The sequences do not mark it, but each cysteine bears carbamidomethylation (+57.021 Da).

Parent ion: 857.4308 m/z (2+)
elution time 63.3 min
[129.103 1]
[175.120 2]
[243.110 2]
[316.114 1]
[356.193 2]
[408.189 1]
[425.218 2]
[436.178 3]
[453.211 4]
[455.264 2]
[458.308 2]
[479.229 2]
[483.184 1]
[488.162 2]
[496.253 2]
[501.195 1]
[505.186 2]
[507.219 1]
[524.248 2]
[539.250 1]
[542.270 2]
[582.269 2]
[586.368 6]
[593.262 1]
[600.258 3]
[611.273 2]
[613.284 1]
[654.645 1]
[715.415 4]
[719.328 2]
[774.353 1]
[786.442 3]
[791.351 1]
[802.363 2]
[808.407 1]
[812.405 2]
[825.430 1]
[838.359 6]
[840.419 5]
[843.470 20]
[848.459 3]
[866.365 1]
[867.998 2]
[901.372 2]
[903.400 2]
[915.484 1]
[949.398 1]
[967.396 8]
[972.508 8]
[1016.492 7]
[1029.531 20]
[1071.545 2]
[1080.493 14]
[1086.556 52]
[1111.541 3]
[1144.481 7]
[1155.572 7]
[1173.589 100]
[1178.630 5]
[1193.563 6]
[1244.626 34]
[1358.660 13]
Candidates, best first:
* LGANNASGGEGAEGAGLLR: 99%
Formula: C69H116N24O27 | Cleavages seen: 12 of 18 | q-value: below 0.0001 | Neutral mass: 1712.847 Da | Residues whose order the peaks leave open: L1-N4, G14-A15, G16-L18
Peak annotations: 175.120 = y1, 243.110 = internal GAN, 356.193 = b4, 453.211 = b5-NH3, 458.308 = y4, 524.248 = b6-NH3, 586.368 = y6, 611.273 = b7-NH3, 715.415 = y7, 786.442 = y8, 843.470 = y9, 972.508 = y10, 1029.531 = y11, 1086.556 = y12, 1155.572 = y13-H2O, 1173.589 = y13, 1244.626 = y14, 1358.660 = y15

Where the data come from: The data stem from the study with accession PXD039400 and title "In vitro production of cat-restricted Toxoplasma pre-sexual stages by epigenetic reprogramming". Organisms in this study: Homo sapiens and Toxoplasma gondii RH. Digested with trypsin. The measurements were made on Q Exactive HF.